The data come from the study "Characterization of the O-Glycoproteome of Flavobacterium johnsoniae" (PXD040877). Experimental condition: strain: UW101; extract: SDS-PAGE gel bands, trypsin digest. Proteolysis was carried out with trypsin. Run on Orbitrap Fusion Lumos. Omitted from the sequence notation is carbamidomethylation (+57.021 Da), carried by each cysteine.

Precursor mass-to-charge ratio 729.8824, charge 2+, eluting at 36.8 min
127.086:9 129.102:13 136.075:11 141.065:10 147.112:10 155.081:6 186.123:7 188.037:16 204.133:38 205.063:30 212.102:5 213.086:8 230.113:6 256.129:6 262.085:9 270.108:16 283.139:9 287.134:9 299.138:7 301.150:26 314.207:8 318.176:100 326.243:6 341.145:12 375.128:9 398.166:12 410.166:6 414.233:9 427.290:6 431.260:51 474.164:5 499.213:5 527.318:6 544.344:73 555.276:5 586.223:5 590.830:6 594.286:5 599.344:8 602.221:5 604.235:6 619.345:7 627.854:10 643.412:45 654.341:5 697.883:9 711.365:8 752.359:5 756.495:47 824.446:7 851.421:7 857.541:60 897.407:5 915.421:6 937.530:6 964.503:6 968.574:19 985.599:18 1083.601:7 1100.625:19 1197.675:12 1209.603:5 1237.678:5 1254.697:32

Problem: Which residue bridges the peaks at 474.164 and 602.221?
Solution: The two peaks differ by 128.057; this matches glutamine (Q), residue mass 128.059.

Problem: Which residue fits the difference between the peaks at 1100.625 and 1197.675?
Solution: Subtraction gives 97.050, which matches the residue mass of proline (P) (97.053).

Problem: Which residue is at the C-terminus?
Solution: K (lysine).

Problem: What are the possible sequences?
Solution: GM[Oxidation]GPDQTLVLINGK (secure)

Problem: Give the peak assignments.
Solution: 127.086 (internal GP-CO), 129.102 (y1-H2O+), 141.065 (b2-CH4SO+), 147.112 (y1+), 155.081 (internal GP), 186.123 (y2-H2O+), 204.133 (y2+), 205.063 (b2+), 212.102 (internal QT-H2O), 213.086 (internal PD), 230.113 (internal QT), 262.085 (b3+), 270.108 (internal GPD), 301.150 (y3-NH3+), 314.207 (internal TLV), 318.176 (y3+), 326.243 (internal LVL), 341.145 (internal PDQ), 398.166 (internal GPDQ), 410.166 (b5-CH4SO+), 414.233 (y4-NH3+), 427.290 (internal TLVL), 431.260 (y4+), 474.164 (b5+), 527.318 (y5-NH3+), 544.344 (y5+), 555.276 (internal PDQTL), 590.830 (y11-NH3++), 599.344 (y11++), 602.221 (b6+), 619.345 (y12-NH3++), 627.854 (y12++), 643.412 (y6+), 654.341 (internal PDQTLV), 697.883 (precursor-CH4SO++), 752.359 (b8-CH4SO+), 756.495 (y7+), 851.421 (b9-CH4SO+), 857.541 (y8+), 897.407 (b9-H2O+), 915.421 (b9+), 964.503 (b10-CH4SO+), 968.574 (y9-NH3+), 985.599 (y9+), 1083.601 (y10-NH3+), 1100.625 (y10+), 1197.675 (y11+), 1237.678 (y12-NH3+), 1254.697 (y12+)

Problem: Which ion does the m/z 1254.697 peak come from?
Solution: That's y12+ at m/z 1254.697, in other words the last 12 residues (GPDQTLVLINGK), charge 1+.

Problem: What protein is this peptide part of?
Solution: TonB-dependent receptor (Fjoh_2466, A5FH32), residues 167 to 180.